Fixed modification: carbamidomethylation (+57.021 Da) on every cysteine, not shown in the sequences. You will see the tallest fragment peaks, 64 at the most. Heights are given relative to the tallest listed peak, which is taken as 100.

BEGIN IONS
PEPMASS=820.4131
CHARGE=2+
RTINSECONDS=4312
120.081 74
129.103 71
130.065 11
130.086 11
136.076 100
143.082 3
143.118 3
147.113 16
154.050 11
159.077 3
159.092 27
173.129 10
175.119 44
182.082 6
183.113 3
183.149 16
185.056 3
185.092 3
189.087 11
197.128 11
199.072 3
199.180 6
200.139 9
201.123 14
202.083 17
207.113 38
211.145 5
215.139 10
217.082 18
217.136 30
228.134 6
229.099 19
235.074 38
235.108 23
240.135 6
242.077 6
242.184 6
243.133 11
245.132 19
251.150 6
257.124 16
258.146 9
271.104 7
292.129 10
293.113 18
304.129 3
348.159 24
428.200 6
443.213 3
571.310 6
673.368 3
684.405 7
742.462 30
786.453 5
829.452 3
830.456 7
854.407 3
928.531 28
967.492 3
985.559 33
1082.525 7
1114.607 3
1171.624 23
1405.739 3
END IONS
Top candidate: AYSFGEGWGQGVILR
Est. probability: 99%
Modified residues: none; Matched intensity: 45%; Backbone bonds with an ion: 7 of 14; Neutral mass: 1638.812 Da
Ion assignments:
m/z 136.08: imm Y
m/z 120.08: imm F
m/z 175.12: y1
m/z 207.11: a2
m/z 985.56: y9
m/z 742.46: y7
m/z 928.53: y8
m/z 159.09: imm W
m/z 1171.62: y11
m/z 235.11: b2
m/z 292.13: internal SFG
m/z 1114.61: y10
m/z 1405.74: y13
m/z 304.13: b3-H2O

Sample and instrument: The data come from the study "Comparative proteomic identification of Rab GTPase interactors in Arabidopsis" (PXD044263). Sample origin: Arabidopsis thaliana. Digestion of the proteins employed trypsin. Note that the instrument was Q Exactive.